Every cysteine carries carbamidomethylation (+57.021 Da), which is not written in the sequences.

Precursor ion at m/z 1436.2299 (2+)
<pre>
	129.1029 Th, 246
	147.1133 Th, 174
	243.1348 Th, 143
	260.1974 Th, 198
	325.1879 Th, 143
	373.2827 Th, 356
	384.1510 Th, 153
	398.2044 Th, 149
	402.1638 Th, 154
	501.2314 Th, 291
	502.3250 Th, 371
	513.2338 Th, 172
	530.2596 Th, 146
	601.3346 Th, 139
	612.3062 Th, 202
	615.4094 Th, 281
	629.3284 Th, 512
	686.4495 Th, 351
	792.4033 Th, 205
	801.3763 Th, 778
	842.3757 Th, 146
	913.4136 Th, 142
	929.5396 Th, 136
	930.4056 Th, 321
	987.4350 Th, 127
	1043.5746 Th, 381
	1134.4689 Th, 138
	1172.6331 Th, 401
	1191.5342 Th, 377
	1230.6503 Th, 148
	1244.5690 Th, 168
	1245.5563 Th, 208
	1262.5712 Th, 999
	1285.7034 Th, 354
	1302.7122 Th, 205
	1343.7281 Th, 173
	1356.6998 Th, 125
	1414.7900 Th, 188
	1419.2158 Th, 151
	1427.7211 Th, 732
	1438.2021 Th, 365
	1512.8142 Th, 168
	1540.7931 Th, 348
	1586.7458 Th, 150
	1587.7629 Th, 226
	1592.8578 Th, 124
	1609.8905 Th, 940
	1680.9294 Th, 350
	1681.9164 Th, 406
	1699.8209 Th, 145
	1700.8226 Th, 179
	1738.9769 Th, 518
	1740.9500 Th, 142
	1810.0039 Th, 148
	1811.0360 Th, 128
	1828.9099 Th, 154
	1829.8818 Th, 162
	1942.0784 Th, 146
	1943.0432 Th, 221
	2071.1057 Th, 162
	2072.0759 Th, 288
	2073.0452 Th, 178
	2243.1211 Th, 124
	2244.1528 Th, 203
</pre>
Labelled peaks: 147.1133 = y1; 260.1974 = y2; 373.2827 = y3; 502.3250 = y4; 615.4094 = y5; 686.4495 = y6; 929.5396 = y8; 1043.5746 = y9; 1172.6331 = y10; 1285.7034 = y11; 1512.8142 = y13; 1609.8905 = y14; 1680.9294 = y15; 2071.1057 = y19; 2243.1211 = y21; 530.2596 = b5; 629.3284 = b6; 801.3763 = b8; 930.4056 = b9; 987.4350 = b10; 1191.5342 = b12; 1262.5712 = b13; 1586.7458 = b16; 1699.8209 = b17; 129.1029 = y1-18; 1592.8578 = y14-17; 1810.0039 = y16-18; 398.2044 = b4-18; 513.2338 = b5-17; 612.3062 = b6-17; 1244.5690 = b13-18; 1245.5563 = b13-17; 601.3346 = a6; 1427.7211 = parent-17^2; 243.1348 = LE internal; 325.1879 = PNI internal; 402.1638 = DATN internal; 1700.8226 = b17 13C
Top candidate: KDATNVGDEGGFAPNILENNEALELLK - high
Calculated monoisotopic mass: 2870.4298 Da
Precursor mass error: +5.4 ppm
Cleavages seen: 18 of 26
Species: Homo sapiens
Neutral mass: 2870.445 Da

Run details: Taxonomy: Homo sapiens. Note that fragmentation was by HCD.